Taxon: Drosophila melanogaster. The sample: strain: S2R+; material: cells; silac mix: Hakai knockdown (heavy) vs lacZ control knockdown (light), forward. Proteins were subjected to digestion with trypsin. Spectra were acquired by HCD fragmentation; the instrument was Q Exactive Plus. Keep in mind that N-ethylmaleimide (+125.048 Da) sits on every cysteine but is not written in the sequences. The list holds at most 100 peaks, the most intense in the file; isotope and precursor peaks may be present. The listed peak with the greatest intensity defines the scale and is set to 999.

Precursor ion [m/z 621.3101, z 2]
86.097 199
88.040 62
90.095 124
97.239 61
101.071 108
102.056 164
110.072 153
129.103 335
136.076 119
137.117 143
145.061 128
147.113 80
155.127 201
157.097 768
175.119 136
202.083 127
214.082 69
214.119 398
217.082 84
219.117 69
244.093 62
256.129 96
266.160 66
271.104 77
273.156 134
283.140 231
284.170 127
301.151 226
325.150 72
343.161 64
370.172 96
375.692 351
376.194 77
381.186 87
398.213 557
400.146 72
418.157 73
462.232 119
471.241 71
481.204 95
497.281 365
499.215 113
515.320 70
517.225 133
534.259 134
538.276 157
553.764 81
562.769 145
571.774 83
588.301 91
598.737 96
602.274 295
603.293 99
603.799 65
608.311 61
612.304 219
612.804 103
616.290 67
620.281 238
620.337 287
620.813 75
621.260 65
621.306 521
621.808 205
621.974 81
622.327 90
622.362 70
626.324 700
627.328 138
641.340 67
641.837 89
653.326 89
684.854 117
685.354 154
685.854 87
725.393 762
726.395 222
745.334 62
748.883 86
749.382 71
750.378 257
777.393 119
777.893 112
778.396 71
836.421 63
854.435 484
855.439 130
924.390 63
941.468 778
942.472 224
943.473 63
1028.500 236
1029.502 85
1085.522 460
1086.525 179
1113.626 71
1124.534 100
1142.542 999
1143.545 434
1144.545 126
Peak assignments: 155.127 -> y1 +K(+8); 284.170 -> y2 +E; 398.213 -> y3 +N; 497.281 -> y4 +V; 626.324 -> y5 +E; 725.393 -> y6 +V; 854.435 -> y7 +E; 941.468 -> y8 +S; 471.241 -> y8^2; 1028.500 -> y9 +S; 1085.522 -> y10 +G; 1142.542 -> y11 +G; 571.774 -> y11^2; 157.097 -> b2 +VG; 214.119 -> b3 +G; 301.151 -> b4 +S; 517.225 -> b6 +SE; 616.290 -> b7 +V; 745.334 -> b8 +E; 137.117 -> y1-18; 266.160 -> y2-18; 381.186 -> y3-17; 608.311 -> y5-18; 836.421 -> y7-18; 462.232 -> y8-18^2; 534.259 -> y10-18^2; 1124.534 -> y11-18; 562.769 -> y11-18^2; 283.140 -> b4-18; 370.172 -> b5-18; 499.215 -> b6-18; 129.103 -> a2; 273.156 -> a4; 588.301 -> a7; 612.304 -> p-18^2; 621.306 -> p^2; 145.061 -> internal GS; 202.083 -> internal GGS; 217.082 -> internal SE; 244.093 -> internal NE; 325.150 -> internal EVN-18; 343.161 -> internal EVN; 102.056 -> imm. E; 612.804 -> p-18^2 M+1; 621.808 -> p^2 M+1; 627.328 -> y5 M+1; 726.395 -> y6 M+1; 855.439 -> y7 M+1; 942.472 -> y8 M+1; 943.473 -> y8 M+2; 1029.502 -> y9 M+1; 1086.525 -> y10 M+1; 1143.545 -> y11 M+1; 1144.545 -> y11 M+2
Best candidate: VGGSSEVEVNEK(+8) [99%]
Chemical formula: C44[13C]6H84N12[15N]2O22 | Theoretical neutral mass: 1240.6027 Da | Mass error: +2.4 ppm | Backbone bonds with an ion: 11 of 11 | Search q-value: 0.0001 | Organism: Drosophila melanogaster | Precursor neutral mass: 1240.606 Da | Order taken from the database: none